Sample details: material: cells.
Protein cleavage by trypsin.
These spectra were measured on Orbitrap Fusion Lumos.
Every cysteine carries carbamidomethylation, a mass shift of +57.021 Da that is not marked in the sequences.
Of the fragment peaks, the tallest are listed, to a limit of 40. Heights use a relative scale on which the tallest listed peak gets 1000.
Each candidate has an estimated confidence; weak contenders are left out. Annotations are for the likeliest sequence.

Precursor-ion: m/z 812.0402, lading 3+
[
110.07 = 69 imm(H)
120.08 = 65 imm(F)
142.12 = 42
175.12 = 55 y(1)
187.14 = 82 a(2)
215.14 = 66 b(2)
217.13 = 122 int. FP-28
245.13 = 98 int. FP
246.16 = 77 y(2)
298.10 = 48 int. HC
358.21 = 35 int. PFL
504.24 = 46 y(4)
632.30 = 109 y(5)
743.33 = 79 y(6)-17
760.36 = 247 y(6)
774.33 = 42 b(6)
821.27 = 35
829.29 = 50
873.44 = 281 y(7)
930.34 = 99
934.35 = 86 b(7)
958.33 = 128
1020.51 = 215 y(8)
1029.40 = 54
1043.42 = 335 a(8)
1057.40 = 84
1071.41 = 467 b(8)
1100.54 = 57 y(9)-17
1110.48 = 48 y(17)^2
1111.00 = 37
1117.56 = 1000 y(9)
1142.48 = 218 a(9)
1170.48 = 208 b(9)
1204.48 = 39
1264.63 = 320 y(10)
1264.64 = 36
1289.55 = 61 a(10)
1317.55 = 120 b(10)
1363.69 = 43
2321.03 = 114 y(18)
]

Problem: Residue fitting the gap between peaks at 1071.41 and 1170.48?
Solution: That is a gap of 99.07, so it matches valine (V) (residue mass 99.07).

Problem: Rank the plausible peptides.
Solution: {"ITDCFHCHVFPFLQQEEAR": "99%"}

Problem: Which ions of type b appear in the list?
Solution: b2, b6, b7, b8, b9 and b10.